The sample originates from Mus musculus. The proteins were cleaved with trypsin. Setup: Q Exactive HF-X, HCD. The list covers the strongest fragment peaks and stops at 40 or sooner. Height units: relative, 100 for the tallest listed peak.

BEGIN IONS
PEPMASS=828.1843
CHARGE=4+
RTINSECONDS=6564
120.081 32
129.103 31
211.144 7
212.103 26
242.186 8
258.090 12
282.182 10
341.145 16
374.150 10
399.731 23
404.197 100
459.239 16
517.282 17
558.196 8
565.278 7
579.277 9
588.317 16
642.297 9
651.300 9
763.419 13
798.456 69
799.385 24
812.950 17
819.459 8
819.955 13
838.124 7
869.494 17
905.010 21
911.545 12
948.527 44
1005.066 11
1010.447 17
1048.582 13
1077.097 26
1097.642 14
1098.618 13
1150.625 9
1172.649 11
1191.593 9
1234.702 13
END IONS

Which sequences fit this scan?
LKGC[Carbamidomethyl]PNEPNFGSLSALVYQHSVIPLALPC[Carbamidomethyl]K
ID confidence: confident

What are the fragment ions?
imm(F) (120.081); y1-H2O (129.103); IP internal (211.144); PN internal (212.103); b2 (242.186); C[Carbamidomethyl]P internal (258.090); b3-NH3 (282.182); PNE internal (341.145); y7^2 (399.731); y3 (404.197); b4 (459.239); y4 (517.282); b10^2 (579.277); y5 (588.317); b12-H2O^2 (642.297); b12^2 (651.300); y13^2 (763.419); y7 (798.456); b7 (799.385); y14^2 (812.950); y15^2 (869.494); y16^2 (905.010); y8 (911.545); y17^2 (948.527); y18^2 (1005.066); y19^2 (1048.582); y20^2 (1077.097); y10 (1097.642); y21^2 (1150.625); b22-NH3^2 (1191.593); y11 (1234.702)

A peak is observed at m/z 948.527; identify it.
That peak, m/z 948.527, is y17^2: the last 17 residues (SALVYQHSVIPLALPCK), charge 2+.

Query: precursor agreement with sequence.
The deviation from the calculated m/z of 828.1835 is +0.9 ppm.